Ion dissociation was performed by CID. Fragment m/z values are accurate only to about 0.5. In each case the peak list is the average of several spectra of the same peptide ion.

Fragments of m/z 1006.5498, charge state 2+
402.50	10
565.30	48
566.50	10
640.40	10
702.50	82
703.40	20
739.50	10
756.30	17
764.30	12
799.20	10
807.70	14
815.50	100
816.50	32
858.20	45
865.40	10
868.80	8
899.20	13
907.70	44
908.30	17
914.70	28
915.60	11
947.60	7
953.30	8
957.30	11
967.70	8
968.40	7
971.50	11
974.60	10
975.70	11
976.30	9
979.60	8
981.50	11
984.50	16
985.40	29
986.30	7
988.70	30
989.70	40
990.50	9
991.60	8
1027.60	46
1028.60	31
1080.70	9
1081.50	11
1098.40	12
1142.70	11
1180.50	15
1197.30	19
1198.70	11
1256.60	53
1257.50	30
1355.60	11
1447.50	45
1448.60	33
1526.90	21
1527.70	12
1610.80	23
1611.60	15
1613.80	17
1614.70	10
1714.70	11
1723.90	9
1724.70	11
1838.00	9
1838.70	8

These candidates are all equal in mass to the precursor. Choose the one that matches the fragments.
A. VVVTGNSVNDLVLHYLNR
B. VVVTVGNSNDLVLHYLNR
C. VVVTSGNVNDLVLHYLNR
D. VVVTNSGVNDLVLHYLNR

Candidate C, VVVTSGNVNDLVLHYLNR. A count of matched b and y ions gives 23 for A, 22 for B, 25 for C and 23 for D.

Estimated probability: 99%
Fragment matches:
- y4, 565.30
- b7-NH3, 640.40
- y5, 702.50
- y5+i, 703.40
- b8-NH3, 739.50
- b8, 756.30
- y14²⁺, 807.70
- y6, 815.50
- y6+i, 816.50
- y15²⁺, 858.20
- y16²⁺, 907.70
- y7, 914.70
- y7+i, 915.60
- b10-NH3, 968.40
- b10, 985.40
- b10+i, 986.30
- y8, 1027.60
- y8+i, 1028.60
- b11-NH3, 1081.50
- b11, 1098.40
- y9, 1142.70
- b12-NH3, 1180.50
- y10, 1256.60
- y10+i, 1257.50
- y11, 1355.60
- b14, 1447.50
- b14+i, 1448.60
- y13, 1526.90
- b15, 1610.80
- y14, 1613.80
- y14+i, 1614.70
- y15, 1714.70
- b16, 1723.90
- b17, 1838.00